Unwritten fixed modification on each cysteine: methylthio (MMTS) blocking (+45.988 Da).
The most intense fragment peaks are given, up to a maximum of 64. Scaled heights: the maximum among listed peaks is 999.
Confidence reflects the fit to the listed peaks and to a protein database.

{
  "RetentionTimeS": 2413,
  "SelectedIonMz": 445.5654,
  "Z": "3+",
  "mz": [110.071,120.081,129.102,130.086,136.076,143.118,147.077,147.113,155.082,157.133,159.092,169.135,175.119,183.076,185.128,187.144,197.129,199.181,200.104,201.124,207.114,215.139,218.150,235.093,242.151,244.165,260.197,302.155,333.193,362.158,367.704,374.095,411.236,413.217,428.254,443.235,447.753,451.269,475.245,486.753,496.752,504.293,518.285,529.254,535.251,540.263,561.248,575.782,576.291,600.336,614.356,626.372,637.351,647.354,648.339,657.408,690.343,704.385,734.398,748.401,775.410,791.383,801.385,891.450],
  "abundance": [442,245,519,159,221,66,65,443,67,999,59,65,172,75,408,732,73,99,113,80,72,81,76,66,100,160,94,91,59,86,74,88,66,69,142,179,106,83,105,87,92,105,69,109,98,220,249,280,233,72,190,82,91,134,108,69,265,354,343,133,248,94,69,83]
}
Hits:
  ALASTCKPELQK, 98%
Chemical formula: C56H99N15O18S2; Explained intensity: 31%; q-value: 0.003; Source protein: Protein Niban 1 (Niban1, Q9ESN0); Position in protein: 510-521; Taxon: Rattus norvegicus; Precursor neutral mass: 1333.674 Da; Order not shown by the fragments: A1-L2, C6-K7, P8-Q11
Fragment matches: 147.113 = y(1), 614.356 = y(5), 891.450 = y(7), 496.752 = y(8)^2, 540.263 = y(9)^2, 575.782 = y(10)^2, 185.128 = b(2), 129.102 = y(1)-H2O, 130.086 = y(1)-NH3, 157.133 = a(2)

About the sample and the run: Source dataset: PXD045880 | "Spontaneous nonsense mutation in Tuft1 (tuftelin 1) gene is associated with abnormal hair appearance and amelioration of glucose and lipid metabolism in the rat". Species of origin: Rattus norvegicus. The sample: strain: BXH6 recombinant inbred; material: liver; genotype: Tuft1 nonsense mutant. Enzyme used for proteolysis: trypsin. Spectra were acquired by HCD fragmentation; the instrument was Orbitrap Exploris 480.